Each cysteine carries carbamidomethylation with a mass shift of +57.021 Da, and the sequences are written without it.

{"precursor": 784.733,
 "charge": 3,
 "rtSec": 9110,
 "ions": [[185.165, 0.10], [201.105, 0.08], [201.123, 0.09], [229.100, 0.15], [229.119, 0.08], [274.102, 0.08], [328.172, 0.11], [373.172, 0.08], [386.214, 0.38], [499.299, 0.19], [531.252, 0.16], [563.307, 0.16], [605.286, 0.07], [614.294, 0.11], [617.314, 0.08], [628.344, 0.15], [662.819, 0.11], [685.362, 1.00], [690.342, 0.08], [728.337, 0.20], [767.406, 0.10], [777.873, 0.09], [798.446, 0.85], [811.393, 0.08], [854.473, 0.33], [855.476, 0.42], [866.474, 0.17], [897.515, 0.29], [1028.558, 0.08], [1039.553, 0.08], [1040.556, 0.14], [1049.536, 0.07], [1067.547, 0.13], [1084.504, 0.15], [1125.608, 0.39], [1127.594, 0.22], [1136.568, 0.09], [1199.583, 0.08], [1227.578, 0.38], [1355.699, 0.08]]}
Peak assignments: [(201.105, "PM-CO internal"), (201.123, "a2+"), (229.100, "PM internal"), (229.119, "b2+"), (386.214, "y4+"), (499.299, "y5+"), (563.307, "y11++"), (605.286, "b12-H2O++"), (614.294, "b12++"), (628.344, "y6+"), (662.819, "b13++"), (685.362, "y7+"), (728.337, "b14++"), (767.406, "b7+"), (777.873, "b15++"), (798.446, "y8+"), (866.474, "b8+"), (897.515, "y9+"), (1028.558, "y10+"), (1039.553, "a11+"), (1049.536, "b11-H2O+"), (1067.547, "b11+"), (1125.608, "y11+"), (1199.583, "a12+"), (1227.578, "b12+")]
Possible identities:
- VEGERPVVGGSCPMVIGELPGGR (prob. 0.99)
Share of listed intensity explained: 71%
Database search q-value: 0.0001
Stretches of unproven order: V1-E2, G3-V7, G9-S11, P20-R23

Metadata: Recorded for this sample: organism: Synechococcus; treatment: cyanophage infection. The peptides come from proteins digested with trypsin. Instrument: Q Exactive; fragmentation: HCD.